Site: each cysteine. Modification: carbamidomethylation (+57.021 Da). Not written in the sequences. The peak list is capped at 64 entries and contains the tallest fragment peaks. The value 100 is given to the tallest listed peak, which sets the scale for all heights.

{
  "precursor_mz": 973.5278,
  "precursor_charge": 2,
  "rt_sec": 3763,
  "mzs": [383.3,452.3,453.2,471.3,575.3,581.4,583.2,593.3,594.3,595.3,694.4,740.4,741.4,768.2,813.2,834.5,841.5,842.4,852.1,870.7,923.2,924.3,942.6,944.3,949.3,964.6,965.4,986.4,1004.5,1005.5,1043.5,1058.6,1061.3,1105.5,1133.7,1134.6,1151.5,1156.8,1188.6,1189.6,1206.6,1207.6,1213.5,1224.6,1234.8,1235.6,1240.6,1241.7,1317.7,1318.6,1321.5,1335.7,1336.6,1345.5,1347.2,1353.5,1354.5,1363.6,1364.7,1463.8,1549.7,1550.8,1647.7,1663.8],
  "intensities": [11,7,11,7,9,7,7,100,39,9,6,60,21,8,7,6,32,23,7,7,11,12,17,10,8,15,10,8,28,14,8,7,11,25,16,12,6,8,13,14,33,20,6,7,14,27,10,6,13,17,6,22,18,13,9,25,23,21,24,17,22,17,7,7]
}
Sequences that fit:
#1 VLALSVETEYTFPLTEK(+6.02) - very strong
Modified residues: a heavy SILAC label on K17 | Calculated monoisotopic mass: 1945.0391 Da | Error: +1.0 ppm | Share of listed intensity explained: 56% | Backbone bonds with an ion: 7 of 16 | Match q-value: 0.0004 | Source protein: Large ribosomal subunit protein uL10 (Rplp0, P14869) | Taxon: Mus musculus | Precursor neutral mass: 1945.041 Da | Stretches of unproven order: V1-L4, S5-V6, E7-E9, P13-L14, T15-K17
Peak assignments: y3+ 383.3, y5-H2O+ 575.3, b6+ 583.2, y5+ 593.3, y5+ 13C 594.3, b7-H2O+ 694.4, y6+ 740.4, y6+ 13C 741.4, y7+ 841.5, b9+ 942.6, precursor-H2O++ 964.6, y8-H2O+ 986.4, y8+ 1004.5, y8+ 13C 1005.5, b10+ 1105.5, b11-H2O+ 1188.6, b11+ 1206.6, b11+ 13C 1207.6, b12-H2O+ 1335.7, b12-H2O+ 13C 1336.6, y11-H2O+ 1345.5, y11+ 1363.6, y13+ 1549.7, y13+ 13C 1550.8

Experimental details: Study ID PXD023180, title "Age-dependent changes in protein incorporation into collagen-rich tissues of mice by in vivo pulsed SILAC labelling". organism=Mus musculus. Bone/cartilage: DTT/IAA, 4 M GuHCl, trypsin; plasma and cryomilled skin: urea/SDS extraction, methanol/chloroform precipitation, trypsin; C18 SPE. Nano-LC (50 cm EASY-Spray, 60 min gradient) on Orbitrap Fusion Lumos or Q Exactive HF. Recorded for this sample: treatment: pulsed SILAC heavy lysine diet. Cleavage enzyme: trypsin. Acquired with CID fragmentation. Expect fragment mass errors of up to 0.5 m/z.